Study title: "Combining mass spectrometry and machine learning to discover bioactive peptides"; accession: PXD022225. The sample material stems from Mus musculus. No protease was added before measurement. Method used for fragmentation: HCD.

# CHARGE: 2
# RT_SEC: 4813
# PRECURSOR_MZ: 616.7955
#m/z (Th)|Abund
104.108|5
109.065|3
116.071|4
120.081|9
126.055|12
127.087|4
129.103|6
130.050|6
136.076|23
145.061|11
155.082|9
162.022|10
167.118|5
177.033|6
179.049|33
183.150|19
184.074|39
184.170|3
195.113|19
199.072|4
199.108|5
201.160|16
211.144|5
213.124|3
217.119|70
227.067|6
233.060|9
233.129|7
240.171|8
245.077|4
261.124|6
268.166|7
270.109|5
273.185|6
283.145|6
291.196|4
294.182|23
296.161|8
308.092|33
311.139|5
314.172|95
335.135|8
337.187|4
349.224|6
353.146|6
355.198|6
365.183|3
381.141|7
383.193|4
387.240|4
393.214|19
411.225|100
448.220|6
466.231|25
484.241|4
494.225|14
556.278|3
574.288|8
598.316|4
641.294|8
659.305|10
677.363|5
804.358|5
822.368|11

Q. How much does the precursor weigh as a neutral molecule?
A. 1231.576 Da = 2 × (m/z − 1.00728).

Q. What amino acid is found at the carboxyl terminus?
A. T (threonine).

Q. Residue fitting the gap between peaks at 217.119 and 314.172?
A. Gap: 97.053 | Match: proline (P) | Residue mass: 97.053

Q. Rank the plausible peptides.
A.
#1 EDGPIFYPPPT, probability 99%

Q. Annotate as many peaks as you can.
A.
y2: 217.119
y3: 314.172
y4: 411.225
y5: 574.288
b2: 245.077
b6: 659.305
b7: 822.368
y2-H2O: 199.108
y3-H2O: 296.161
y4-H2O: 393.214
y5-H2O: 556.278
b2-H2O: 227.067
b4-H2O: 381.141
b5-H2O: 494.225
b6-H2O: 641.294
b7-H2O: 804.358
internal-GP-CO: 127.087
internal-GP: 155.082
internal-PP-CO: 167.118
internal-PI-CO: 183.150
internal-PP: 195.113
internal-PI: 211.144
internal-YP-CO: 233.129
internal-YP: 261.124
internal-GPI: 268.166
internal-DGP: 270.109
internal-FY-CO: 283.145
internal-FY: 311.139
internal-DGPI: 383.193
imm(F): 120.081
imm(Y): 136.076

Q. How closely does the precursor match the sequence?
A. Theoretical m/z 616.7953; mass error +0.3 ppm.

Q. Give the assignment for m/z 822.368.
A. The peak at m/z 822.368 is b7: the first 7 residues (EDGPIFY), charge 1+.

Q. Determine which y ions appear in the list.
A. y2, y3, y4 and y5.